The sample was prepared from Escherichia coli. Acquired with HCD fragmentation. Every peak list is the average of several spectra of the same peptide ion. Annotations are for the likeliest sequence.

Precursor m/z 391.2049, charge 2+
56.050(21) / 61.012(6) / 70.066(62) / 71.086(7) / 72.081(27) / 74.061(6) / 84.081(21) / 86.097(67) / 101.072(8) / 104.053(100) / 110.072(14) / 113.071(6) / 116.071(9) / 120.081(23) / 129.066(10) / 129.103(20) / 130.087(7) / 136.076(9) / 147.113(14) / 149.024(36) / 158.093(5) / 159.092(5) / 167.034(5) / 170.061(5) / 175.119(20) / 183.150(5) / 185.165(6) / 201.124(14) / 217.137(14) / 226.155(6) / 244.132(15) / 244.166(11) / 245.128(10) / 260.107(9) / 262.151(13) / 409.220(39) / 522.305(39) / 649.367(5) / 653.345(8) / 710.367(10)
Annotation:
* 175.119 = y1
* 262.151 = y2
* 409.220 = y3
* 522.305 = y4
* 653.345 = y5
* 710.367 = y6
* 129.066 = b2
* 260.107 = b3
* 158.093 = y1-17
* 245.128 = y2-17
* 101.072 = a2
* 86.097 = immonium L/I
* 104.053 = immonium M
* 120.081 = immonium F
ID: AGMLFSR (confident, 99%)
Molecular formula: C34H56N10O9S
Backbone bonds with an ion: 6 of 6
Protein's organism: Escherichia coli
Order not shown by the fragments: none